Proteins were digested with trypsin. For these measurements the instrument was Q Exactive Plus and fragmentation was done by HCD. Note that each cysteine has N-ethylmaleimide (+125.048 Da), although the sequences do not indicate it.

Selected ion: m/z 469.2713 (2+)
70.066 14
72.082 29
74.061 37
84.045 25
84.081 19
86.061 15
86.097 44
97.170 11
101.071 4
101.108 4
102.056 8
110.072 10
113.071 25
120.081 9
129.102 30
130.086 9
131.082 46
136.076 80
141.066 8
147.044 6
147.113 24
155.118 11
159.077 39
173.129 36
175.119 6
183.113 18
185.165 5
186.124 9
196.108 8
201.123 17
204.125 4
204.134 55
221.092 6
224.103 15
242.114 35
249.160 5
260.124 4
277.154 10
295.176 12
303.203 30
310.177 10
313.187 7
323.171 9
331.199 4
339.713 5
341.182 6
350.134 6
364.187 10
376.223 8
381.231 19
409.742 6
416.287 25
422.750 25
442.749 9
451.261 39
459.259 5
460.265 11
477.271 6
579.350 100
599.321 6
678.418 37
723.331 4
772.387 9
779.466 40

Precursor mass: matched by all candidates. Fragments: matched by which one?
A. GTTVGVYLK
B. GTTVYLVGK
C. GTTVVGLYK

Candidate B: GTTVYLVGK. Matched fragment ions of the b and y series: 7 for A, 10 for B and 8 for C.

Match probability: 99%
What each peak is:
72.082 immonium V
74.061 immonium T
84.081 immonium K-NH3
86.097 immonium L/I
101.108 immonium K
129.102 y1-H2O
130.086 y1-NH3
131.082 a2
136.076 immonium Y
141.066 b2-H2O
147.113 y1
159.077 b2
173.129 TV-CO internal
183.113 TV-H2O internal
186.124 y2-H2O
201.123 TV internal
204.134 y2
242.114 b3-H2O
249.160 YL-CO internal
260.124 b3
277.154 YL internal
303.203 y3
331.199 y6-NH3 2+
339.713 y6 2+
341.182 b4-H2O
364.187 TVY internal
376.223 VYL internal
381.231 y7-H2O 2+
416.287 y4
460.265 prec-H2O 2+
477.271 TVYL internal
579.350 y5
678.418 y6
779.466 y7